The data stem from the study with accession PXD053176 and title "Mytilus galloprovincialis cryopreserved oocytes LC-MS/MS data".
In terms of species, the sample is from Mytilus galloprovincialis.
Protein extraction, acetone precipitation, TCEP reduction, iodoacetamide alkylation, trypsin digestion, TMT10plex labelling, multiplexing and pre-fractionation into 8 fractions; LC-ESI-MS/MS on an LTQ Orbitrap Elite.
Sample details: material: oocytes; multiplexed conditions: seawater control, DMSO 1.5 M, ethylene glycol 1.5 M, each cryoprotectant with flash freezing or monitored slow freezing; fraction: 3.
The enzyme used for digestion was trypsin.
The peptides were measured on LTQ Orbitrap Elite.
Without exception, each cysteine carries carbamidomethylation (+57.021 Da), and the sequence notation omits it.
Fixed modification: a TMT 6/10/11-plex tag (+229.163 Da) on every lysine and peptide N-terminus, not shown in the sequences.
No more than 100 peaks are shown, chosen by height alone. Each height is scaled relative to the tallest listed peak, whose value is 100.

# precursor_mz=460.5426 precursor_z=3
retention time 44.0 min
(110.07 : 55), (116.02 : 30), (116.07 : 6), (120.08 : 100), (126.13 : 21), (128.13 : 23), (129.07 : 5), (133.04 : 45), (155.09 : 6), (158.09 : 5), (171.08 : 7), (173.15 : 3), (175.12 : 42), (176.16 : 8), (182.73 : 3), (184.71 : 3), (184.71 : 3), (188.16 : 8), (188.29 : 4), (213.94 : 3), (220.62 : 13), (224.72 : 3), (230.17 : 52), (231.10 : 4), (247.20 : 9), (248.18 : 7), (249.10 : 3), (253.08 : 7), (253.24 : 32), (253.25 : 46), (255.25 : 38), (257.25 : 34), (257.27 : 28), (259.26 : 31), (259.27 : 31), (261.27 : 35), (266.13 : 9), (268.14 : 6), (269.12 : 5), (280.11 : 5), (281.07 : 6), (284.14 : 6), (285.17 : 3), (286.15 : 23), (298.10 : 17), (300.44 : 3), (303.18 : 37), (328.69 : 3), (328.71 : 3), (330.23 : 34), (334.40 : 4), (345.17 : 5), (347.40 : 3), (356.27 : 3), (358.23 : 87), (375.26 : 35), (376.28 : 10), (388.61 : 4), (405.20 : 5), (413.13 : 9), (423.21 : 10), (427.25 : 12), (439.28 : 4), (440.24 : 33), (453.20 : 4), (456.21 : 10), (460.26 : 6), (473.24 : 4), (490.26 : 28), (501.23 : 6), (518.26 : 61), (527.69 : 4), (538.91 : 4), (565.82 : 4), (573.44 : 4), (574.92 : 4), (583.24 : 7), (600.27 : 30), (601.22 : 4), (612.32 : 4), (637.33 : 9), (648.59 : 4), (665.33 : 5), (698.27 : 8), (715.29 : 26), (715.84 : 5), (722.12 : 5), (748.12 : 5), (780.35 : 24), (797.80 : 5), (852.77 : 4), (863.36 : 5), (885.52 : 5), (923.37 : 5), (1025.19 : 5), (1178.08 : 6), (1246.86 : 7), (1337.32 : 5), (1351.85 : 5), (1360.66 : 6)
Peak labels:
175.12,y1 +R
303.18,y2 +Q
440.24,y3 +H
220.62,y3(2+)
600.27,y4 +C
715.29,y5 +D
358.23,b1 +Q
518.26,b2 +C
665.33,b3 +F
780.35,b4 +D
158.09,y1-NH3
285.17,y2-H2O
286.15,y2-NH3
423.21,y3-NH3
583.24,y4-NH3
698.27,y5-NH3
501.23,b2-NH3
923.37,b5-NH3
330.23,a1
490.26,a2
637.33,a3
266.13,int HQ
298.10,int CH
413.13,int DCH
110.07,immonium H
120.08,immonium F
133.04,immonium C(cam)
230.17,tag ion
126.13,reporter ion
128.13,reporter ion
Best candidate: QCFDCHQR
How sure: 99%
PTMs: only the fixed ones
Intensity explained: 56%
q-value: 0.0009
Protein: Arf-GAP domain and FG repeats-containing protein 1 (MGAL_10B048868, A0A8B6BJ41)
Organism: Mytilus galloprovincialis
Neutral mass: 1378.606 Da
Order not shown by the fragments: none